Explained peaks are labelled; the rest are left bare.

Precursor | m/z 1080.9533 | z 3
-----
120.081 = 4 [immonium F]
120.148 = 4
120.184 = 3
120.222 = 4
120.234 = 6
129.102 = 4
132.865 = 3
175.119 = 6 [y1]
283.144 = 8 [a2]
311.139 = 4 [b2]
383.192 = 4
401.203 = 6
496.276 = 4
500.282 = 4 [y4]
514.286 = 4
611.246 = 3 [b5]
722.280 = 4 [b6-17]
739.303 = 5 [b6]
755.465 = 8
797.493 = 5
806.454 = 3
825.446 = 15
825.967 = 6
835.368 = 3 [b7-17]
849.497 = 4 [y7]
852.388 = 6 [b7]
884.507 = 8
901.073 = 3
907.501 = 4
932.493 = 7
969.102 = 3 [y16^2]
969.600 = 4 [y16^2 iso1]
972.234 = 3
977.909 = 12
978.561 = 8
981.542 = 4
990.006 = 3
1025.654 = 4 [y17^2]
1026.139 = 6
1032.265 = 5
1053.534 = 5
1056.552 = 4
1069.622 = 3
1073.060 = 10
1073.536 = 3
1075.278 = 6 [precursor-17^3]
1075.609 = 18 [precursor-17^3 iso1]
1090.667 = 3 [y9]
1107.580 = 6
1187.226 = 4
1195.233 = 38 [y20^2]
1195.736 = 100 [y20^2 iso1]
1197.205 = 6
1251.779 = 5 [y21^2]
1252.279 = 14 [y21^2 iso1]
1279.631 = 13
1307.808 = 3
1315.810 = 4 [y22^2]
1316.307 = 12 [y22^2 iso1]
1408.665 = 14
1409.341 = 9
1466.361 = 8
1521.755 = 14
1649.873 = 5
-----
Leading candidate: FYNGEQIPLELHKVRVVQKLHLVPVER (confidence 90%)
Molecular formula: C150H242N42O38 | Calculated monoisotopic mass: 3239.8295 Da | Explained intensity: 51% | Bond coverage: 10 of 26 | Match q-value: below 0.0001 | Residues the ladder does not order: F1-Y2, N3-E5, P8-E10, H12-Q18, K19-L20, H21-V23, P24-E26

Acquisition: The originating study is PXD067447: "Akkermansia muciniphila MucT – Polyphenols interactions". Sample from Akkermansia muciniphila ATCC BAA-835. Recorded for this sample: strain: MucT (ATCC BAA-835); material: cells; medium: basal medium; treatment: vehicle control; time: 12 h. The digesting enzyme was trypsin. Note that the data were acquired on Orbitrap Exploris 480 with HCD fragmentation.